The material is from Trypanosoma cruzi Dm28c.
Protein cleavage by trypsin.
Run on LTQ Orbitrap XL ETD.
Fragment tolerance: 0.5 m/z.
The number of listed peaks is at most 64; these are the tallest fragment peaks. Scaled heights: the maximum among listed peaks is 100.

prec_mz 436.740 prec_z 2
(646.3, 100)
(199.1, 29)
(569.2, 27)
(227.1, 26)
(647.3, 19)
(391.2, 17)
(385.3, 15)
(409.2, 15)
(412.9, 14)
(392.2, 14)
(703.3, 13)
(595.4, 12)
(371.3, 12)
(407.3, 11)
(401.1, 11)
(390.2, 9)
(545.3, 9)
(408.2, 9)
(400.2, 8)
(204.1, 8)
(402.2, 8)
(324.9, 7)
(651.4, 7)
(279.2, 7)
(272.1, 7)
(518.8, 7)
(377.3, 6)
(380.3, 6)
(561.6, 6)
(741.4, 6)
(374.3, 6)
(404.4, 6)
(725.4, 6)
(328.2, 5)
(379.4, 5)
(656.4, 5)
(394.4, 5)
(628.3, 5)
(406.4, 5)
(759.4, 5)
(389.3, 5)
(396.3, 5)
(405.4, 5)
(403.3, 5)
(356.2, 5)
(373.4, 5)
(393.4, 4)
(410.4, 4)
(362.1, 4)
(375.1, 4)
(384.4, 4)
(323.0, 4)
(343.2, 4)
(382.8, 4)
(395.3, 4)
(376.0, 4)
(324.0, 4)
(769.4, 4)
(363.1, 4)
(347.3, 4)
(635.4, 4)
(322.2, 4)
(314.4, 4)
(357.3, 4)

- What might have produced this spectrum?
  {"LLTDPEGK": "90%"}

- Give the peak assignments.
  y6 646.3
a2 199.1
b2 227.1
y6 13C 647.3
y7-H2O++ 371.3
y5 545.3
y2 204.1
b6-H2O 651.4
y7-H2O 741.4
b3 328.2
y6-H2O 628.3
y7 759.4

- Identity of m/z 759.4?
  That peak, m/z 759.4, is y7: the last 7 residues (LTDPEGK), charge 1+.

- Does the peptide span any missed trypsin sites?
  No site was missed.

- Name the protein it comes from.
  Tryparedoxin, putative (Tc00.1047053509997.30, Q4D1B8), residues 131 to 138.